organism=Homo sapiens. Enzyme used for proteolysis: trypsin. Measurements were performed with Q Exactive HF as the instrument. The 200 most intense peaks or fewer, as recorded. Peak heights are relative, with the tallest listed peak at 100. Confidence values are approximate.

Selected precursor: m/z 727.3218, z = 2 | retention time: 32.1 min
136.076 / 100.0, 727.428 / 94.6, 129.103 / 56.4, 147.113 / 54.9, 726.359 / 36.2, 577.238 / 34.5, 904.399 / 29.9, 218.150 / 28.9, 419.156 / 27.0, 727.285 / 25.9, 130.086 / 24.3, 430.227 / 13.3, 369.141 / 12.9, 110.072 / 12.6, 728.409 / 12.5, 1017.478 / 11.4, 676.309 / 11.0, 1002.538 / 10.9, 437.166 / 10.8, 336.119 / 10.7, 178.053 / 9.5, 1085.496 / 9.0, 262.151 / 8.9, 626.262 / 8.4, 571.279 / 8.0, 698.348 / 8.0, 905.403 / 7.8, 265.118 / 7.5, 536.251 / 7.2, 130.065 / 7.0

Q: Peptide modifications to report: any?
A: Yes. Mods: trioxidation on C11.

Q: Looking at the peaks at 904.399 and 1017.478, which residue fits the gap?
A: Between the peaks lies a gap of 113.079, matching leucine or isoleucine (L/I), for which the residue mass is 113.084.

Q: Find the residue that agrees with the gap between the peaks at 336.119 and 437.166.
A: Gap: 101.047 | Match: threonine (T) | Residue mass: 101.048

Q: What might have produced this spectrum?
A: GDYTLNNVHAC[Trioxidation]AK
Assignment confidence: good, 90%

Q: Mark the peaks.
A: 110.072 imm. H | 129.103 y1-H2O | 130.086 y1-NH3 | 136.076 imm. Y | 147.113 y1 | 218.150 y2 | 265.118 int YT | 336.119 b3 | 369.141 y3 | 419.156 b4-H2O | 437.166 b4 | 577.238 y5 | 676.309 y6 | 904.399 y8 | 905.403 y8 isotope | 1017.478 y9 | 1085.496 b10

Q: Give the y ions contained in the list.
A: y1, y2, y3, y5, y6, y8 and y9.

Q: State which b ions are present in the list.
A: b3, b4 and b10.